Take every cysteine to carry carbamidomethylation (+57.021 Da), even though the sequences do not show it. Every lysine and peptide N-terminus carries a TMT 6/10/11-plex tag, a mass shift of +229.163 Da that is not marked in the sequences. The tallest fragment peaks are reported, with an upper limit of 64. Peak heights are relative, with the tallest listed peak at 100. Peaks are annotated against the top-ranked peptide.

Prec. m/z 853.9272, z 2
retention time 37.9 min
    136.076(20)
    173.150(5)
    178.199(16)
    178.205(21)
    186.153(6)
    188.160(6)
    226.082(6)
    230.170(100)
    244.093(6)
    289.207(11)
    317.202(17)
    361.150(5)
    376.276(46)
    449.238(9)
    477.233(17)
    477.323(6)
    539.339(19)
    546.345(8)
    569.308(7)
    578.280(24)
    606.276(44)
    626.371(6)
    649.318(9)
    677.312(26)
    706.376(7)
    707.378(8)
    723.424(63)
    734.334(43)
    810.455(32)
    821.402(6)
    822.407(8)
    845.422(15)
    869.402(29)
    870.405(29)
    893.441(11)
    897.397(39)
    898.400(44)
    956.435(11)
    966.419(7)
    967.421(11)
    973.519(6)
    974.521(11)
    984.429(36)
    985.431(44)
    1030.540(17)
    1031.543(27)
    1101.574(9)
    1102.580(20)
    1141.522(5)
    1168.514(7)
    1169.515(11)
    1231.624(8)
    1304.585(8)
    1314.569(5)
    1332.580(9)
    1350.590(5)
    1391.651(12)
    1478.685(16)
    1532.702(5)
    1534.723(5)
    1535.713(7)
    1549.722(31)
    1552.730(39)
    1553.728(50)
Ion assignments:
* 376.28 = y1 +K
* 539.34 = y2 +Y
* 626.37 = y3 +S
* 723.42 = y4 +P
* 810.46 = y5 +S
* 973.52 = y6 +Y
* 1030.54 = y7 +G
* 1101.57 = y8 +A
* 317.20 = b1 +S
* 477.23 = b2 +C
* 606.28 = b3 +E
* 677.31 = b4 +A
* 734.33 = b5 +G
* 897.40 = b6 +Y
* 984.43 = b7 +S
* 1168.51 = b9 +PS
* 966.42 = b7-18
* 289.21 = a1
* 449.24 = a2
* 578.28 = a3
* 649.32 = a4
* 869.40 = a6
* 956.44 = a7
* 136.08 = imm Y
* 230.17 = intact tag
* 870.41 = a6 13C
* 898.40 = b6 13C
* 985.43 = b7 13C
Rank 1: SCEAGYSPSYK
Match confidence: firm, 99%
Competing matches: none close
PTMs: only the fixed ones
Monoisotopic mass: 1705.8387 Da
Precursor error: +0.7 ppm
Matched intensity: 64%
Backbone bonds with an ion: 10 of 10
Protein: Cathepsin B (Ctsb, P10605)
Position in protein: 210-220
Measured neutral mass: 1705.840 Da
Order taken from the database: none

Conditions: The material is from Mus musculus. Protease: trypsin. Fragmentation by HCD; spectra measured on Orbitrap Fusion Lumos.